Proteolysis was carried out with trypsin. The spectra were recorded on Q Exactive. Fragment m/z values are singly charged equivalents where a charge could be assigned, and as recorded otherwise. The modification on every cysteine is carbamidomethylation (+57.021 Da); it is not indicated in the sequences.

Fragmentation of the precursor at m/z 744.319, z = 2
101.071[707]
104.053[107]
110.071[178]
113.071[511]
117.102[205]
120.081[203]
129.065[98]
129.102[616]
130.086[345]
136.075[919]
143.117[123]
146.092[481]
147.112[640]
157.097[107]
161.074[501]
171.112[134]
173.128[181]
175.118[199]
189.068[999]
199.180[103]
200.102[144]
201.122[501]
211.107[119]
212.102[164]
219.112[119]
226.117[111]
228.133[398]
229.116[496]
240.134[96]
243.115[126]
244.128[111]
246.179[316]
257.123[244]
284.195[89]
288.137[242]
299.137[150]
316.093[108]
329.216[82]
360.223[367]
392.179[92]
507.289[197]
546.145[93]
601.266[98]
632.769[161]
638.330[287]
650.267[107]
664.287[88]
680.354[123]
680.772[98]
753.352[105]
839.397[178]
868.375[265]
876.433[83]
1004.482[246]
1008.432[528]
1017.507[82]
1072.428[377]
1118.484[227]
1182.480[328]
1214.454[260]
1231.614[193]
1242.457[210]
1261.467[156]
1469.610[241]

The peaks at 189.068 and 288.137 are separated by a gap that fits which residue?
The step is 99.069; valine (V) has residue mass 99.068 and matches it.

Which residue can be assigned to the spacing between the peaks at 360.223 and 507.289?
The two peaks differ by 147.066; this matches phenylalanine (F), residue mass 147.068.

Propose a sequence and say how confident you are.
GMVQGM(ox)DDMFGGVK, probability 0.99

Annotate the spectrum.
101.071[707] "immonium Q"
104.053[107] "immonium M"
110.071[178] "?"
113.071[511] "?"
117.102[205] "?"
120.081[203] "immonium F"
129.065[98] "?"
129.102[616] "y1-H2O"
130.086[345] "y1-NH3"
136.075[919] "?"
143.117[123] "?"
146.092[481] "?"
147.112[640] "y1"
157.097[107] "?"
161.074[501] "a2"
171.112[134] "?"
173.128[181] "?"
175.118[199] "?"
189.068[999] "b2"
199.180[103] "?"
200.102[144] "?"
201.122[501] "?"
211.107[119] "?"
212.102[164] "?"
219.112[119] "?"
226.117[111] "?"
228.133[398] "?"
229.116[496] "?"
240.134[96] "?"
243.115[126] "?"
244.128[111] "?"
246.179[316] "y2"
257.123[244] "?"
284.195[89] "?"
288.137[242] "b3"
299.137[150] "?"
316.093[108] "?"
329.216[82] "?"
360.223[367] "y4"
392.179[92] "?"
507.289[197] "y5"
546.145[93] "?"
601.266[98] "?"
632.769[161] "?"
638.330[287] "y6"
650.267[107] "?"
664.287[88] "?"
680.354[123] "?"
680.772[98] "?"
753.352[105] "y7"
839.397[178] "?"
868.375[265] "y8"
876.433[83] "?"
1004.482[246] "?"
1008.432[528] "?"
1017.507[82] "?"
1072.428[377] "y10"
1118.484[227] "?"
1182.480[328] "y11-H2O"
1214.454[260] "a12"
1231.614[193] "?"
1242.457[210] "b12"
1261.467[156] "?"
1469.610[241] "?"

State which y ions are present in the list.
y1, y2, y4, y5, y6, y7, y8 and y10.